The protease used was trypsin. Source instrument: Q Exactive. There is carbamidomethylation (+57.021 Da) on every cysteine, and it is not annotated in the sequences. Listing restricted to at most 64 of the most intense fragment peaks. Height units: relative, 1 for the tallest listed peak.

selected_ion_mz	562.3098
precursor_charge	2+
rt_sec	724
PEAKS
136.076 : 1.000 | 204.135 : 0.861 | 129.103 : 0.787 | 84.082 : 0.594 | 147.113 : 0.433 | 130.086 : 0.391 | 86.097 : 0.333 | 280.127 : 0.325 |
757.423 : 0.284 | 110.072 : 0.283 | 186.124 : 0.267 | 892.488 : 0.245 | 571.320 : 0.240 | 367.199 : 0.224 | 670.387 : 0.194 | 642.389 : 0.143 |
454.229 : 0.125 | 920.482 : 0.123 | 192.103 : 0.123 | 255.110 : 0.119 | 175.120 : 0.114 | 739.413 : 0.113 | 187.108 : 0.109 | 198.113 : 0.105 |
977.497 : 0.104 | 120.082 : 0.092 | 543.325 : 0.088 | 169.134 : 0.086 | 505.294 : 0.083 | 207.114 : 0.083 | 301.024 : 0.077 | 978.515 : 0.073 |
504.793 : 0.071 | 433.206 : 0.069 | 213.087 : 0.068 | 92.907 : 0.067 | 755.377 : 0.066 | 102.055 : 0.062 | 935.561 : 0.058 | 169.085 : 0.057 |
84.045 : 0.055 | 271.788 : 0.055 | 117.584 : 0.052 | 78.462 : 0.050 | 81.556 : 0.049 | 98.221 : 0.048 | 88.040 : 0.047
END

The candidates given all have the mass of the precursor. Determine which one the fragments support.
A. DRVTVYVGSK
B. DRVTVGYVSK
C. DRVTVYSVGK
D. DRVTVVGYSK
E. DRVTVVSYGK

DRVTVVSYGK, listed as E. The number of matched b and y ions is 4 for A, 4 for B, 6 for C, 6 for D and 10 for E.

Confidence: very strong, 99%
Interpreted peaks:
imm. K-NH3	84.08
a1	88.04
y1-H2O	129.10
y1-NH3	130.09
imm. Y	136.08
y1	147.11
y2-H2O	186.12
y2-NH3	187.11
y2	204.14
b2-NH3	255.11
y3	367.20
y4	454.23
y9^2+	504.79
y9^2+ isotope	505.29
a5	543.33
b5	571.32
a6	642.39
b6	670.39
b7-H2O	739.41
b7	757.42
a8	892.49
b8	920.48
b9	977.50